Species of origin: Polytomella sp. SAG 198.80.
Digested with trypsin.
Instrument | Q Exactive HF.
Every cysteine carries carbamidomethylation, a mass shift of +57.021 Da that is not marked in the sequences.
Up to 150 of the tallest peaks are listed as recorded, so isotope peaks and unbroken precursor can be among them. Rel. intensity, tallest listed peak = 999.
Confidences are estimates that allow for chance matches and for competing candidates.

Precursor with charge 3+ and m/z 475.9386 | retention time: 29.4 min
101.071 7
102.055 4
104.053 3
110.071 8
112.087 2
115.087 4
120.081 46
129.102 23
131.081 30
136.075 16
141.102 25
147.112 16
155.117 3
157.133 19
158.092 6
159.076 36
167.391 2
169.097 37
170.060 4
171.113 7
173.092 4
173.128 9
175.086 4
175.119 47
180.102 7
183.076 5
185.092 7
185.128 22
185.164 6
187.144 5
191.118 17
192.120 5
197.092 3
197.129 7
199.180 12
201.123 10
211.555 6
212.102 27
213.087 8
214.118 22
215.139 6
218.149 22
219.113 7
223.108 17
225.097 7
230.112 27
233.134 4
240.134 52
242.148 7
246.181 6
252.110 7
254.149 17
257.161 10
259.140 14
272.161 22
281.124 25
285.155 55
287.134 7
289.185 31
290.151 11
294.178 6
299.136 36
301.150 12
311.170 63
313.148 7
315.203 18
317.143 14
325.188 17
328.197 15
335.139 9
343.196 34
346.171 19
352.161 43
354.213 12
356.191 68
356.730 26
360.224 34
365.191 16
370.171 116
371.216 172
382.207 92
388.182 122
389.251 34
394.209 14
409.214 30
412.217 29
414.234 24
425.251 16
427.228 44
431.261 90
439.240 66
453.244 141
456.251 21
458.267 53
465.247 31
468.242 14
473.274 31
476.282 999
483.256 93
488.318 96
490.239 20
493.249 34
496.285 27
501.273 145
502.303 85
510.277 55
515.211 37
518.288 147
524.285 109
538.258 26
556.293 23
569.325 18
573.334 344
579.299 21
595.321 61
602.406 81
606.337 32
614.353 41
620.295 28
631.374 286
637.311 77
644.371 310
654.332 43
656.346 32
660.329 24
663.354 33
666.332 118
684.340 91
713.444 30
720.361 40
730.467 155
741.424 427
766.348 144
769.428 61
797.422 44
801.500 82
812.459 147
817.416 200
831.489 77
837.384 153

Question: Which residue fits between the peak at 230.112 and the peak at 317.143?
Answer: Gap of 87.031 observed, consistent with residue mass 87.032 for serine (S).

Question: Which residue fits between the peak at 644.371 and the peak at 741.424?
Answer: The step is 97.053; proline (P) has residue mass 97.053 and matches it.

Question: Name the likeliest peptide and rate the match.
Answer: {"SAASAILAPAAAAAAAK": "99%"}

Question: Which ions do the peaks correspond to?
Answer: 129.102 [y1-H2O], 131.081 [a2], 147.112 [y1], 159.076 [b2], 201.123 [y2-NH3], 212.102 [b3-H2O], 214.118 [internal AAA], 218.149 [y2], 230.112 [b3], 240.134 [internal APA], 272.161 [y3-NH3], 285.155 [internal AAAA], 289.185 [y3], 299.136 [b4-H2O], 301.150 [internal AASA], 311.170 [internal APAA], 317.143 [b4], 343.196 [y4-NH3], 360.224 [y4], 370.171 [b5-H2O], 371.216 [y9++], 382.207 [internal PAAAA], 388.182 [b5], 414.234 [y5-NH3], 431.261 [y5], 453.244 [internal PAAAAA], 483.256 [b6-H2O], 502.303 [y6], 573.334 [y7], 614.353 [b7], 644.371 [y8], 741.424 [y9], 812.459 [y10]
Likely also present: RAPNASSILETLR (3+), giving 175.119 [y1], 389.251 [y3], 439.240 [b4], 510.277 [b5], 518.288 [y4], 631.374 [y5], 684.340 [b7], 797.422 [b8], 831.489 [y7]